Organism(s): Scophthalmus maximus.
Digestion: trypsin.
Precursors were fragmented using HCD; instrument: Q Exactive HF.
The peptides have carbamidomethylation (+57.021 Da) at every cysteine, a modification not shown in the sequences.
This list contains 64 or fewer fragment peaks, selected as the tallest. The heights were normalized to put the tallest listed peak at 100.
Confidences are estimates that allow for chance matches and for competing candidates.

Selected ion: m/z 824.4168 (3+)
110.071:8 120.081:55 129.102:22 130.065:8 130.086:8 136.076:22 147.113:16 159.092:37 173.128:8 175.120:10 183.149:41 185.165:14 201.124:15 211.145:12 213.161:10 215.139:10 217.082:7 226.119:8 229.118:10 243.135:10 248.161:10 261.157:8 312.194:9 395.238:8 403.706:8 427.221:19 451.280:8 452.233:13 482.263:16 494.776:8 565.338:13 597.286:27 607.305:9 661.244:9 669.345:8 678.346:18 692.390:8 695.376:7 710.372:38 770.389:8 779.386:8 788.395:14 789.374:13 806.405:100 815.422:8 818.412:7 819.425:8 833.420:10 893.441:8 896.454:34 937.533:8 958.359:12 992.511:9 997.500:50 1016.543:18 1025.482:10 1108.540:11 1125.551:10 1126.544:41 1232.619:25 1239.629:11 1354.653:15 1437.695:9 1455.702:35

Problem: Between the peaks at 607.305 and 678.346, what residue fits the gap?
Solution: Delta = 71.041; match: alanine (A) (residue mass 71.037).

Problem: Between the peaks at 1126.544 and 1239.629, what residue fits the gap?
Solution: The match is leucine or isoleucine (L/I): gap 113.085, residue mass 113.084.

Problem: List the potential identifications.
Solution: KTEFTAQPITDLETWIDSFTK [confident]

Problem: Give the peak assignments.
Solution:
mz,ion
120.081,F immonium
129.102,y1-H2O
130.086,y1-NH3
147.113,y1
159.092,W immonium
183.149,PI-CO internal
201.124,DL-CO internal
211.145,PI internal
215.139,IT internal
217.082,TD internal
226.119,QP internal
229.118,DL internal
243.135,LE internal
248.161,y2
312.194,PIT internal
403.706,b7^2
427.221,PITD internal
452.233,b8^2
482.263,y4
597.286,y5
607.305,b5
669.345,PITDLE internal
678.346,b6
710.372,y6
788.395,b14^2
789.374,b7-NH3
806.405,b7
818.412,prec-H2O^3
833.420,y14^2
896.454,y7
997.500,y8
1016.543,b9
1108.540,y9-H2O
1126.544,y9
1232.619,b11
1239.629,y10
1354.653,y11
1437.695,y12-H2O
1455.702,y12